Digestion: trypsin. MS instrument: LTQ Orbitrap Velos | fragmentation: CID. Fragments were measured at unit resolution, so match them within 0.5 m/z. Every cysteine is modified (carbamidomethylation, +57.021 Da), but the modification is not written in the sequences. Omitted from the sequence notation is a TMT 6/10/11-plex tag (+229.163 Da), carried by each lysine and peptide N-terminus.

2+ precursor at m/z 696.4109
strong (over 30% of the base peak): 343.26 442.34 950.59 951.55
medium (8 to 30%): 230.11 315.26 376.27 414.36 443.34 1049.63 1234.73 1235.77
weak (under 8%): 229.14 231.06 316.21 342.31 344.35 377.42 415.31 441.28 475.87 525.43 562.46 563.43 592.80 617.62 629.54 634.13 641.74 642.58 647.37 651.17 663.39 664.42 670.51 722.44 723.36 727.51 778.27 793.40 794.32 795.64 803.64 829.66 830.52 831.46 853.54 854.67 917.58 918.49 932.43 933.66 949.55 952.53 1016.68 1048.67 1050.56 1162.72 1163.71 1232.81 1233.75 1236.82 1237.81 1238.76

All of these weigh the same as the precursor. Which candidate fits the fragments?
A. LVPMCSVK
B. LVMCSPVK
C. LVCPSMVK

Answer: A
Matches (b and y ions) = 14 for A, 9 for B and 9 for C.

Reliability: 99%
Fragment matches: 315.26 (a1); 343.26 (b1); 376.27 (y1); 377.42 (y1 iso1); 414.36 (a2); 442.34 (b2); 443.34 (b2 iso1); 475.87 (y6 2+); 525.43 (y7 2+); 562.46 (y3); 563.43 (y3 iso1); 722.44 (y4); 723.36 (y4 iso1); 830.52 (b5); 831.46 (b5 iso1); 853.54 (y5); 854.67 (y5 iso1); 950.59 (y6); 951.55 (y6 iso1); 1016.68 (b7); 1049.63 (y7); 1050.56 (y7 iso1)